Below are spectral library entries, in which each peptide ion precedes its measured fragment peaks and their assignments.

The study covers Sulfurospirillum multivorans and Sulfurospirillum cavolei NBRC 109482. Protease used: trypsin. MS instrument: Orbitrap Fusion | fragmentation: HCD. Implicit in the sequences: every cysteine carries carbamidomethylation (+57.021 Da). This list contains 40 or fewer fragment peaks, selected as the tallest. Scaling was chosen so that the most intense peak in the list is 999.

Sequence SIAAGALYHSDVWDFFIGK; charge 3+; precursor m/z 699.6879
110.071 26 H immonium
120.081 85 F immonium
128.107 36
129.102 56 y1-H2O
136.076 31 Y immonium
147.113 36 y1
159.092 36 W immonium
173.129 999 a2
186.124 29 y2-H2O
187.144 23
200.103 38 internal AAG
201.124 320 b2
204.134 171 y2
271.140 50 internal AAGA
272.161 129 b3
301.130 22 internal YH
317.218 101 y3
356.229 24
384.224 32
464.287 53 y4
611.356 62 y5
643.795 29
675.829 52 y11^2+
684.347 35
726.384 36 y6
757.360 33 y12^2+
877.932 72 y15^2+
886.406 23
912.464 39 y7
913.452 69 y16^2+
948.969 169 y17^2+
985.476 40
1011.530 21 y8
1126.559 22 y9
1213.590 81 y10
1286.582 47
1350.650 66 y11
1433.651 30
1513.713 26 y12
1580.720 25
Probability correct: 0.99

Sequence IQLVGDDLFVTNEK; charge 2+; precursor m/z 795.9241
120.081 217 F immonium
129.102 106 y1-H2O
131.118 205
136.076 87
141.066 62
147.113 65 y1
158.092 169
173.453 220
185.165 75
186.087 93
214.155 77 a2
215.139 55
225.123 160 b2-NH3
242.150 999 b2
277.118 55
316.169 62
348.155 57
355.234 320 b3
372.224 80
390.198 63 y3
491.246 223 y4
590.315 96 y5
644.021 69
731.378 88
737.384 53 y6
738.386 82
852.476 90
871.902 63
963.962 76
966.496 55
1028.483 76
1053.473 101
1102.019 61
1137.543 121 y10
1138.546 340
1139.548 440
1237.615 185
1238.618 316
1350.699 178
1351.701 417
Probability correct: 0.99